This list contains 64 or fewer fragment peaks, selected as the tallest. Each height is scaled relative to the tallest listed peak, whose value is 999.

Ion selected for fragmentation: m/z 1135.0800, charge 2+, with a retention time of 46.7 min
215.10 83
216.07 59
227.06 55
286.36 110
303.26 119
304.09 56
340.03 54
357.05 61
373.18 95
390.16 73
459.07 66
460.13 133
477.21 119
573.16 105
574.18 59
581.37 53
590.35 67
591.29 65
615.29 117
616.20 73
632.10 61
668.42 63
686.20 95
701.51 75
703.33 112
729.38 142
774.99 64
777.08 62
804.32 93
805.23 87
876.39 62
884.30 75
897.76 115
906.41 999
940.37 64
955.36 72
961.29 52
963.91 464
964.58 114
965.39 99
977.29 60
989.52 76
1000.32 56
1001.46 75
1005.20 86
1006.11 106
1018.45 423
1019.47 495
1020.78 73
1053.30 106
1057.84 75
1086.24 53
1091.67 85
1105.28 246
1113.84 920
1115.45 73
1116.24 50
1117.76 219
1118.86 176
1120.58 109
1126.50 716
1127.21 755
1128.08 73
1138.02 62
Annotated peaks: 303.26 (y2 +KR) | 390.16 (y3 +S) | 477.21 (y4 +S) | 590.35 (y5 +L) | 703.33 (y6 +L) | 804.32 (y7 +T) | 1018.45 (y9 +TL) | 906.41 (y15++) | 963.91 (y16++ +D) | 215.10 (b2 +TL) | 615.29 (b5 +EDR) | 729.38 (b6 +N) | 876.39 (b7 +F) | 1005.20 (b8 +E) | 373.18 (y3-NH3) | 460.13 (y4-NH3) | 573.16 (y5-NH3) | 1001.46 (y9-NH3) | 1115.45 (y10-H2O) | 977.29 (a8) | 1126.50 (parent-H2O++)
Proposed peptides:
#1 TLEDRNFEMDTLTLLSSKR 99%
Mods: none | Elemental formula: C96H161N27O34S | Monoisotopic mass: 2268.1420 Da | Bond coverage: 14 of 18 | Taxon: Bacillus subtilis

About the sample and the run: The sample was taken from Bacillus subtilis subsp. subtilis NCIB 3610 = ATCC 6051 = DSM 10. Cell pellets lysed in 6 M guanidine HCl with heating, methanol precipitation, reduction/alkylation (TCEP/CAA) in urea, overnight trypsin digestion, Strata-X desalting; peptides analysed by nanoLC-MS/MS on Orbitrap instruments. The sample: strain: NCIB 3610; material: pellicle biofilm cells; time: 28 h. The sample was digested using trypsin. Ion dissociation was performed by HCD. The fragment scans are low resolution (about ±0.5 m/z).